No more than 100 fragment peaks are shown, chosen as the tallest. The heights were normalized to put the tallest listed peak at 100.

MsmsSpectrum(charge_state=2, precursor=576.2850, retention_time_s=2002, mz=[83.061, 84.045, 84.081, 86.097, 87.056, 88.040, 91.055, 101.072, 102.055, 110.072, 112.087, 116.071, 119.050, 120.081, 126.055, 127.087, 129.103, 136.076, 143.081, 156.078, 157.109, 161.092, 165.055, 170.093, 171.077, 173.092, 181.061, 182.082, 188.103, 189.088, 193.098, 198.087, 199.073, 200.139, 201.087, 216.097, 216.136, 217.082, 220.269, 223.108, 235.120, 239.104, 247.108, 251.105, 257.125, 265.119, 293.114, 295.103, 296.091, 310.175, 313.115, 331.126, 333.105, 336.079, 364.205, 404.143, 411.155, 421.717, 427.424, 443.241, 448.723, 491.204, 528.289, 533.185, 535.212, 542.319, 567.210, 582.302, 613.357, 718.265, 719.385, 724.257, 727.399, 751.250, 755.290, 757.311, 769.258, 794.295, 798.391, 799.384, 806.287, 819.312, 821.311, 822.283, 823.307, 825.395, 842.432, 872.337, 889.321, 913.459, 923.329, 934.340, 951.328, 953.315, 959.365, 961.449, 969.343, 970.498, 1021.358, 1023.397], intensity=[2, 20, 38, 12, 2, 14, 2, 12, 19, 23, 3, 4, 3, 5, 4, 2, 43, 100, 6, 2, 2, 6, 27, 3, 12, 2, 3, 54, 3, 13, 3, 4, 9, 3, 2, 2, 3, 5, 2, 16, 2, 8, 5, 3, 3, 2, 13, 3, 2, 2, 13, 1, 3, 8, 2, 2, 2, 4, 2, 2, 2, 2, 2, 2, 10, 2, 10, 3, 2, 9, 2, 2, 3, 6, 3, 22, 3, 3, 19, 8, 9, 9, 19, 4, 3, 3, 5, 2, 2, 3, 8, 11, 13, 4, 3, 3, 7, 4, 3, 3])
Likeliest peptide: RWKAANDAGY
Match probability: 99%
Mods: none
Theoretical neutral mass: 1150.5520 Da
Error: +3.0 ppm
Explained intensity: 31%
Bonds covered: 6 of 9
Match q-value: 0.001
From protein: 3-ketoacyl-CoA thiolase, mitochondrial (ACAA2, P42765)
Residues: 189-198
Measured neutral mass: 1150.555 Da
Peak assignments: y1 = 182.082 | y2 = 239.104 | b4 = 542.319 | b5 = 613.357 | b6 = 727.399 | b6++ = 364.205 | b7 = 842.432 | b7++ = 421.717 | b8 = 913.459 | b9 = 970.498 | b7-NH3 = 825.395 | b8-NH3++ = 448.723 | internal-AAN = 257.125 | Imm-K-NH3 = 84.081 | Imm-N = 87.056 | Imm-D = 88.040 | Imm-R-NH3 = 112.087 | Imm-Y = 136.076

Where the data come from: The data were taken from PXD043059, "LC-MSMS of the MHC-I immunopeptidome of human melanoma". Sample origin: Homo sapiens. Sample conditions: extract: MHC class I immunoprecipitated peptides. No enzymatic digestion preceded the measurement of these peptides. Spectrometer: orbitrap.